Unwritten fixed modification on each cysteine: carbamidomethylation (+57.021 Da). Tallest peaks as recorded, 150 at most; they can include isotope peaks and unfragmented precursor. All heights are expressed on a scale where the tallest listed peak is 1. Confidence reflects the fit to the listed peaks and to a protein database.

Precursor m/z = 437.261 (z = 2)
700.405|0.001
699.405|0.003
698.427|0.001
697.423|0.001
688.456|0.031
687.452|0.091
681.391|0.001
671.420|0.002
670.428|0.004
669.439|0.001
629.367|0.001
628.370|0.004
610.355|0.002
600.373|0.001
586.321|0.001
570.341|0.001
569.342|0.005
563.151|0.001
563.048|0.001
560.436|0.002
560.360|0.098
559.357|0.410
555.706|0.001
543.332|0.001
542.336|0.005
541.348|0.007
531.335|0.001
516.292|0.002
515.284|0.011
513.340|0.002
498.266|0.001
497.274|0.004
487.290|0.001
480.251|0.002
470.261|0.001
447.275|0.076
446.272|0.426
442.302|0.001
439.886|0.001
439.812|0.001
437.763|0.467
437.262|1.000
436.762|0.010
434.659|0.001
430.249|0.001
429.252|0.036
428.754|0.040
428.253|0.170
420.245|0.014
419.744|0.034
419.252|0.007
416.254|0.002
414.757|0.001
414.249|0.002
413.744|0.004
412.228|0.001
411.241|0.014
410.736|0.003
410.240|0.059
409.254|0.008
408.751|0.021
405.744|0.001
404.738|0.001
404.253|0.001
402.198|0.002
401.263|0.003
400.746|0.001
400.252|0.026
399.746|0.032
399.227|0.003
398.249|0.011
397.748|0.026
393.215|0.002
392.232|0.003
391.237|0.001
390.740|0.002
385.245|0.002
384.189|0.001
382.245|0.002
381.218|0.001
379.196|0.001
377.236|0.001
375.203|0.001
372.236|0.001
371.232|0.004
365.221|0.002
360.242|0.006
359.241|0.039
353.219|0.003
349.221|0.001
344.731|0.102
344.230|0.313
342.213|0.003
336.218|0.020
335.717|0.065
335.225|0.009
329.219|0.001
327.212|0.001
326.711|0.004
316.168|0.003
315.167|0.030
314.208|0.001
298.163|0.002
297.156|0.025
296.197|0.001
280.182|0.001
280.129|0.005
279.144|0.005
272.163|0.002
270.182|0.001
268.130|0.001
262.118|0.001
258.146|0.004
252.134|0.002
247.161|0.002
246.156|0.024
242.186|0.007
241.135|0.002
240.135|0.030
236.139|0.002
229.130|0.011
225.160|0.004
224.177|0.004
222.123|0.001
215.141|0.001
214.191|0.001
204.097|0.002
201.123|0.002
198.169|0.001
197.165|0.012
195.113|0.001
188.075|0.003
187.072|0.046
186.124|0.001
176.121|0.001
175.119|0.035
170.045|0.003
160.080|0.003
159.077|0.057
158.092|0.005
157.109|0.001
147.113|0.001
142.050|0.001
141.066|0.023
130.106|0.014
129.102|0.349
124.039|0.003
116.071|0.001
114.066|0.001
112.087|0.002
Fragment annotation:
y1 175.119
y2 246.156
y3 359.241
y4 446.272
y5 559.357
y5^2+ 280.182
y6 687.452
y6^2+ 344.230
y7^2+ 408.751
b2 187.072
b3 315.167
b4 428.253
b5 515.284
b5^2+ 258.146
b6 628.370
b7 699.405
y1-18 157.109
y1-17 158.092
y2-17 229.130
y3-17 342.213
y5-18 541.348
y5-17 542.336
y6-18 669.439
y6-17 670.428
y6-18^2+ 335.225
y6-17^2+ 335.717
y7-18^2+ 399.746
b3-18 297.156
b4-18 410.240
b5-18 497.274
b6-18 610.355
b7-18 681.391
a2 159.077
a5 487.290
a6 600.373
precursor^2+ 437.262
int LS 201.123
int KL-28 214.191
int KL 242.186
int SIA 272.163
int LSI-18 296.197
int LSI 314.208
int KLS 329.219
int EKL-18 353.219
int EKL 371.232
int LSIA 385.245
int KLSI 442.302
imm R-17 112.087
a2 iso1 160.080
y1 iso1 176.121
b2 iso1 188.075
y2 iso1 247.161
b3 iso1 316.168
y6-17^2+ iso1 336.218
y6^2+ iso1 344.731
y3 iso1 360.242
int EKL iso1 372.236
y7^2+ iso1 409.254
b4-18 iso1 411.241
b4 iso1 429.252
precursor^2+ iso1 437.763
y4 iso1 447.275
b5 iso1 516.292
y5 iso1 560.360
b6 iso1 629.367
y6 iso1 688.456
b7 iso1 700.405
Top candidate: GEKLSIAR (99%)
Mods: none
Formula: C37H68N12O12
Theoretical neutral mass: 872.5080 Da
Matched intensity: 84%
Cleavages seen: 7 of 7
Order not shown by the fragments: none

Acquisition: Recorded for this sample: run type: standard. Frag. method: HCD. These are synthetic peptides, not a digest.